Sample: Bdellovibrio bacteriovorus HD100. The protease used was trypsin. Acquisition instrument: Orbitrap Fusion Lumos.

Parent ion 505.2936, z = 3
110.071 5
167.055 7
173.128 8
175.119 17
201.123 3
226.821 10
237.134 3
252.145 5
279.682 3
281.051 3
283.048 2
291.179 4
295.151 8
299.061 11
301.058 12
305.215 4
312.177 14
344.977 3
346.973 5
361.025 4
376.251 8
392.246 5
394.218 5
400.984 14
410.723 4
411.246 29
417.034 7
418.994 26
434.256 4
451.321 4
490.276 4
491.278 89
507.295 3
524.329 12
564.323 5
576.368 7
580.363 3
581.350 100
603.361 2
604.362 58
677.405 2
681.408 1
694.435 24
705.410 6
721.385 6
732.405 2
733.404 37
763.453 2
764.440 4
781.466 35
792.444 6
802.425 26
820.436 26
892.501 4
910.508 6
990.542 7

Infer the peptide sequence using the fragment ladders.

The precursor ion at m/z 505.2936 carries charge 3+, so its neutral mass is 1512.859 Da.

For the y series, read from the C-terminus and start from water plus a proton (19.018):
y1 175.119: +156.101 = R
y2 312.177: +137.058 = H
y3 411.246: +99.069 = V
y4 524.329: +113.083 = L/I
y5 581.350: +57.021 = G
y6 694.435: +113.085 = L/I
y7 781.466: +87.031 = S
y8 910.508: +129.042 = E
From the end of the y ladder to the whole peptide (MH+): 603.36 = tentatively L/I + W, after taking off the terminal +304.21, order unknown

b series | from N-terminus | start H+ (1.007):
b1 376.251: +375.244 = A with the terminal +304.21
b2 491.278: +115.027 = D
b3 604.362: +113.084 = L/I
b4 733.404: +129.042 = E
b5 820.436: +87.032 = S
b7 990.542: +170.106 = tentatively A + V, or G + L/I, order unknown

The matched sequence, (tmtpro)-ADLESLGIVHR, has a theoretical mass of 1512.858 Da. The masses do not tell L from I, so that choice is not read from the ladders.

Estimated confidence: almost certain, 99%
Matched peaks:
mz,ion
175.119,y1 +R
312.177,y2 +H
411.246,y3 +V
524.329,y4 +I
581.350,y5 +G
291.179,y5++
694.435,y6 +L
781.466,y7 +S
910.508,y8 +E
376.251,b1 +(tmtpro)-A
491.278,b2 +D
604.362,b3 +L
733.404,b4 +E
820.436,b5 +S
990.542,b7 +LG
295.151,y2-NH3
394.218,y3-NH3
564.323,y5-NH3
677.405,y6-NH3
763.453,y7-H2O
764.440,y7-NH3
892.501,y8-H2O
802.425,b5-H2O
576.368,a3
705.410,a4
792.444,a5
173.128,int(SL-CO)
201.123,int(SL)
237.134,int(VH)
110.071,H immonium
305.215,tag ion